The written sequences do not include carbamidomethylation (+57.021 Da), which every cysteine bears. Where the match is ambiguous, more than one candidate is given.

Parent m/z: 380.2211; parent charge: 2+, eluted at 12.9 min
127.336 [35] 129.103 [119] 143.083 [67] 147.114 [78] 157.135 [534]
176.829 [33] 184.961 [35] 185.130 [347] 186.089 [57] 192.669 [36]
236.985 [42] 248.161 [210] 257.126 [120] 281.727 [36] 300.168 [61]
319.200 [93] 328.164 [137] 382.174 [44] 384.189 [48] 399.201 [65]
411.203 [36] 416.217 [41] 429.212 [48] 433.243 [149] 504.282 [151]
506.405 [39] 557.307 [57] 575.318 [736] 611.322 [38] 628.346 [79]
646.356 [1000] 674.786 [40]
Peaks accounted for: 147.114 y1 +K, 248.161 y2 +T, 319.200 y3 +A, 433.243 y4 +N, 504.282 y5 +A, 575.318 y6 +A, 646.356 y7 +A, 185.130 b2 +IA, 129.103 y1-H2O, 416.217 y4-NH3, 557.307 y6-H2O, 628.346 y7-H2O, 157.135 a2, 143.083 AA internal, 186.089 AN internal, 257.126 AAN internal, 328.164 AAAN internal
Candidates:
1. IAAANATK [0.99]
Elemental formula: C32H58N10O11
Theoretical neutral mass: 758.4287 Da
Share of listed intensity explained: 86%
Bonds covered: 7 of 7
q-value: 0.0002
Source protein: THO complex subunit 2 (LOC113508377, A0A7E5X1X0)
Protein positions: 904-911
Protein's organism: Trichoplusia ni
Measured neutral mass: 758.428 Da
Stretches of unproven order: none

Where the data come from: Sample species: Trichoplusia ni. Conditions of this sample: strain: High Five cells; material: purified recombinant human UBR4/KCMF1/CALM1 complex with copurified insect proteins; extract: HisTrap affinity and size-exclusion purification. Digest: trypsin. The instrument was Orbitrap Exploris 480, and the fragmentation method was HCD.